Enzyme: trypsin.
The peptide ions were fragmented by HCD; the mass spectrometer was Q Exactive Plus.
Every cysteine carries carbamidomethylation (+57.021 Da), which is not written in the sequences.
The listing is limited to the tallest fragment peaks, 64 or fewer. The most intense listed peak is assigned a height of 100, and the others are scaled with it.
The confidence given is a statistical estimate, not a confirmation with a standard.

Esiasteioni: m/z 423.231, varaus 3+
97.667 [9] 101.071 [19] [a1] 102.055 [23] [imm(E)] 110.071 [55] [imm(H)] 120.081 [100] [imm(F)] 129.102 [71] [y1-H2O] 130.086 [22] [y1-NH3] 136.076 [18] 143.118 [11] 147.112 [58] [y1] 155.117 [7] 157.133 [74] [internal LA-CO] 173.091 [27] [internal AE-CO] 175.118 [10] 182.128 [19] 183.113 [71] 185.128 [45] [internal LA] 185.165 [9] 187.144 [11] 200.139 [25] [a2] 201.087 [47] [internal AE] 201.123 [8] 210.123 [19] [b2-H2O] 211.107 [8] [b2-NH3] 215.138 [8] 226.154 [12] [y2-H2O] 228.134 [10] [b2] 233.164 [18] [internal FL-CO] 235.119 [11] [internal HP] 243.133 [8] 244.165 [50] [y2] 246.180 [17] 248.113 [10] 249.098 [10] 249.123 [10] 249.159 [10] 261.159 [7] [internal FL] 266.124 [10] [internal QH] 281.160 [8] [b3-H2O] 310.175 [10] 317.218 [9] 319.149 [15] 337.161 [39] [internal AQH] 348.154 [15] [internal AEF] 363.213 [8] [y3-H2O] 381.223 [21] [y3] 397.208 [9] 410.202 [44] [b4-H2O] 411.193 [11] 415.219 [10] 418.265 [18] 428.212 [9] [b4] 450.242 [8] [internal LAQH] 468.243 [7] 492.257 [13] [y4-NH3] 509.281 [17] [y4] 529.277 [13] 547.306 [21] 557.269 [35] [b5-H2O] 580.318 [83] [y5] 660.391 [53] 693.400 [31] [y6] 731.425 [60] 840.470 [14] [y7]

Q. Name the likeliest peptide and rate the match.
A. QVAEFLAQHPK
Confidence: 0.99
Alternative assignments: -

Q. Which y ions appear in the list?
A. y1, y2, y3, y4, y5, y6 and y7.